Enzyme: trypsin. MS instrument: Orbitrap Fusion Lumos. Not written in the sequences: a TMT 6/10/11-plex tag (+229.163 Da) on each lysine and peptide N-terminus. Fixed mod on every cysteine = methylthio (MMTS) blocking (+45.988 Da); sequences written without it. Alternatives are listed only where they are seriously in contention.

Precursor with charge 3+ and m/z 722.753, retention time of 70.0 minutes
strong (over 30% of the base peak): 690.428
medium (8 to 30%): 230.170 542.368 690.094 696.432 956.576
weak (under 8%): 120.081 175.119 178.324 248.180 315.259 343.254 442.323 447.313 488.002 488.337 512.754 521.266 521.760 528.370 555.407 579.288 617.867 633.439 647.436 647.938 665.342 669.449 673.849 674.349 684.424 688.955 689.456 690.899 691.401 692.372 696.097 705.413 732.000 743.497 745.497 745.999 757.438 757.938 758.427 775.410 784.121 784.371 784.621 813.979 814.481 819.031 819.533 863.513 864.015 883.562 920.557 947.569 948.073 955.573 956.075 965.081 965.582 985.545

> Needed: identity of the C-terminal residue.
The residue is arginine (R).

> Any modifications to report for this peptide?
Yes. Modification list: phosphorylation on T9.

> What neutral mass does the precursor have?
Mass (neutral) 2165.237 Da, computed as (m/z − 1.00728) × 3.

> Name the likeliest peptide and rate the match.
LVINGKPIT[Phospho]IFQER [very high]

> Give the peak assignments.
{"imm. F": 120.08, "y1": 175.12, "intact tag": 230.17, "a1": 315.26, "b1": 343.25, "b2": 442.32, "b6++": 542.37, "b3": 555.41, "y4": 579.29, "b8++": 647.44, "b8++ M+1": 647.94, "b4": 669.45, "b9-H3PO4++": 688.96, "b9-H3PO4++ M+1": 689.46, "prec-H3PO4+++": 690.09, "y5": 692.37, "b10-H3PO4++": 745.50, "b10-H3PO4++ M+1": 746.00, "y11-H3PO4++": 757.44, "y11-H3PO4++ M+1": 757.94, "y6-H3PO4": 775.41, "y12-H3PO4++": 813.98, "y12-H3PO4++ M+1": 814.48, "b11-H3PO4++": 819.03, "b11-H3PO4++ M+1": 819.53, "y13-H3PO4++": 863.51, "y13-H3PO4++ M+1": 864.02, "y8-H3PO4": 985.55}